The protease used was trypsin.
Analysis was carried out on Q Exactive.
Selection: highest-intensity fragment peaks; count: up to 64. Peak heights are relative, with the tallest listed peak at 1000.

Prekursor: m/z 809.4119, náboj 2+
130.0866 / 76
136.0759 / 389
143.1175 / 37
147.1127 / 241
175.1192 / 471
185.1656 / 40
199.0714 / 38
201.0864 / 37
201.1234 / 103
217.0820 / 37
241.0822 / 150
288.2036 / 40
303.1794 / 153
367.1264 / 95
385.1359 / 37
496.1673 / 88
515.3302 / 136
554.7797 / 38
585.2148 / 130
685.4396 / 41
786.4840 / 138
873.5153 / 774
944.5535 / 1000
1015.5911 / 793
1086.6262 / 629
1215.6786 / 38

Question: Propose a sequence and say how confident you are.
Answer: {"EEGSEAAASTAVVIAGR": "99%"}

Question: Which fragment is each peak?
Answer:
175.1192: y1
199.0714: internal SE-H2O
201.0864: internal EA
217.0820: internal SE
241.0822: b2-H2O
303.1794: y3
385.1359: b4-H2O
515.3302: y5
585.2148: b6-H2O
685.4396: y7
786.4840: y8
873.5153: y9
944.5535: y10
1015.5911: y11
1086.6262: y12
1215.6786: y13

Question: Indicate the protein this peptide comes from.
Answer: Antithrombin-III (SERPINC1, P01008), residues 409 to 425.

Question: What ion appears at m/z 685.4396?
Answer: m/z 685.4396: y7, the last 7 residues (AVVIAGR), charge 1+.

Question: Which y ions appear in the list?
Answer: y1, y3, y5, y7, y8, y9, y10, y11, y12 and y13.